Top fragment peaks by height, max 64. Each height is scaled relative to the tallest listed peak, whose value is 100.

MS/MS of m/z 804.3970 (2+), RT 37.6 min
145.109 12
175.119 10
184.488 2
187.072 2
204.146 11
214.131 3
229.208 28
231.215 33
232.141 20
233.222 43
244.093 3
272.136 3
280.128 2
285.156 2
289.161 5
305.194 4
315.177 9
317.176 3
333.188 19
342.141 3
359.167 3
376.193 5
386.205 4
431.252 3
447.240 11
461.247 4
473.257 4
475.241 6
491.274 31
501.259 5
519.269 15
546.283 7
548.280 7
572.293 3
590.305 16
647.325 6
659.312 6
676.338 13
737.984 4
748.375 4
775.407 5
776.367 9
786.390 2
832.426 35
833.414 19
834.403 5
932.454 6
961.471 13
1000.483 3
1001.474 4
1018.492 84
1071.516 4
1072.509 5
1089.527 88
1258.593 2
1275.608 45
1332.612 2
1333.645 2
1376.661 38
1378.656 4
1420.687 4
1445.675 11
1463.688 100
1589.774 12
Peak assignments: 175.119 = y1 +R, 289.161 = y2 +N, 376.193 = y3 +S, 548.280 = y5 +TA, 676.338 = y6 +Q, 775.407 = y7 +V, 832.426 = y8 +G, 961.471 = y9 +E, 1018.492 = y10 +G, 1089.527 = y11 +A, 1275.608 = y12 +W, 1376.661 = y13 +T, 232.141 = b1 +[iTRAQ4plex]-S, 333.188 = b2 +T, 519.269 = b3 +W, 590.305 = b4 +A, 647.325 = b5 +G, 776.367 = b6 +E, 932.454 = b8 +GV, 272.136 = y2-NH3, 359.167 = y3-NH3, 659.312 = y6-NH3, 1000.483 = y10-H2O, 1001.474 = y10-NH3, 1071.516 = y11-H2O, 1072.509 = y11-NH3, 1258.593 = y12-NH3, 315.177 = b2-H2O, 501.259 = b3-H2O, 572.293 = b4-H2O, 204.146 = a1, 305.194 = a2, 491.274 = a3, 748.375 = a6, 187.072 = internal GE, 244.093 = internal GEG, 285.156 = internal GVQ, 386.205 = internal GVQT, 145.109 = cleaved tag
Proposed sequence: [iTRAQ4plex]-STWAGEGVQTASNR 99%
Modifications: an iTRAQ 4-plex tag on the N-terminus; Molecular formula: C64[13C]3H106N21[15N]O24; Explained intensity: 64%; Bonds covered: 12 of 13; Protein: NADH-quinone oxidoreductase (nqo3, A0AB74EAW9)

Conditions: Organism of origin: Neisseria gonorrhoeae. Recorded for this sample: material: cells; medium: GC agar; time: 20 h growth; extract: whole-cell lysate, tryptic peptides; itraq channels: reference strain ATCC 49226 (114) and three cephalosporin-resistant clinical isolates (115, 116, 117). Digest: trypsin. Instrument: Q Exactive.